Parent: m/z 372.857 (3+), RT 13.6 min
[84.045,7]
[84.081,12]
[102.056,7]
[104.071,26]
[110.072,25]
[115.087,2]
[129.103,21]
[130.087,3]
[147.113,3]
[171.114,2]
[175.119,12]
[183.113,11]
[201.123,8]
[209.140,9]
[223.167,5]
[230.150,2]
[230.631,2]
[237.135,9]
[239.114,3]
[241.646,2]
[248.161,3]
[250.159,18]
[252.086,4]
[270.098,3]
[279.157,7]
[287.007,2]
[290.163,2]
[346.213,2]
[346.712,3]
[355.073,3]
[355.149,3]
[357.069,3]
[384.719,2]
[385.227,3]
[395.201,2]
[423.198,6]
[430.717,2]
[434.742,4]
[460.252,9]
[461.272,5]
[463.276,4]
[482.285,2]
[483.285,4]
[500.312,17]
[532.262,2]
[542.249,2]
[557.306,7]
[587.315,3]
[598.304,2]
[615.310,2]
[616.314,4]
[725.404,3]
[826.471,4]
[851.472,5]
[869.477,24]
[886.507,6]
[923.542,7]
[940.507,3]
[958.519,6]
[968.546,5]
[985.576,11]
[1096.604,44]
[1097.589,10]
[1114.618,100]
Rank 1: HTPSHPPSTR
Probability: 90%
Alternatives: n/a
Mods: none
Molecular formula: C47H73N17O15
Monoisotopic mass: 1115.5472 Da
Explained intensity: 14%
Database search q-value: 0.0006
Precursor neutral mass: 1115.549 Da
Fragment assignments:
175.119 y1
460.252 y4
230.631 y4^2
557.306 y5
279.157 y5^2
239.114 b2
423.198 b4
542.249 b5-H2O
110.072 immonium H

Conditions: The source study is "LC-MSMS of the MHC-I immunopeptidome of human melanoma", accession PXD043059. Species of origin: Homo sapiens. Experimental condition: extract: MHC class I immunoprecipitated peptides. Digestion enzyme: none used. What were the spectra measured on? orbitrap.